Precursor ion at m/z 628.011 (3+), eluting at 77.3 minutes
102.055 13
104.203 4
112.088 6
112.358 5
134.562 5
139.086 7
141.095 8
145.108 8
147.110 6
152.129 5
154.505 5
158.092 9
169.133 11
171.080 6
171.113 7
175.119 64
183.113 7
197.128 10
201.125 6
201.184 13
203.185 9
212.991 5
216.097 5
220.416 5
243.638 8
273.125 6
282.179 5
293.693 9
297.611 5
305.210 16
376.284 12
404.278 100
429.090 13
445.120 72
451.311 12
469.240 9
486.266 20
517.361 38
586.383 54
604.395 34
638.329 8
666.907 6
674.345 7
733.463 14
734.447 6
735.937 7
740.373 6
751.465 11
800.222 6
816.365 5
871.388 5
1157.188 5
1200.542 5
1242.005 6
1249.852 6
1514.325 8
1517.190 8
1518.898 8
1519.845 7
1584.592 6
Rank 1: [iTRAQ8plex]-VISFIENTSTPVDR
Match confidence: confident
Elemental formula: C76[13C]7H136N21[15N]O27
Monoisotopic mass: 1881.0150 Da
Intensity explained: 58%
Backbone bonds with an ion: 7 of 13
Matched peaks: imm. E = 102.055, imm. R-NH3 = 112.088, y1-NH3 = 158.092, PV-CO internal = 169.133, y1 = 175.119, IS-H2O internal = 183.113, PV internal = 197.128, IS internal = 201.125, NT internal = 216.097, y4++ = 243.638, intact tag = 305.210, a1 = 376.284, b1 = 404.278, y4-NH3 = 469.240, y4 = 486.266, b2 = 517.361, b3-H2O = 586.383, b3 = 604.395, y6 = 674.345, b4-H2O = 733.463, b4 = 751.465

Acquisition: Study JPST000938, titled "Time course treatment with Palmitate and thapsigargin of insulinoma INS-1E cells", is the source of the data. Origin (species): Rattus rattus. The sample: material: INS-1E insulinoma cells; strain: INS-1E. Peptides were generated by digestion with trypsin. Recorded with HCD fragmentation (instrument: LTQ Orbitrap Velos).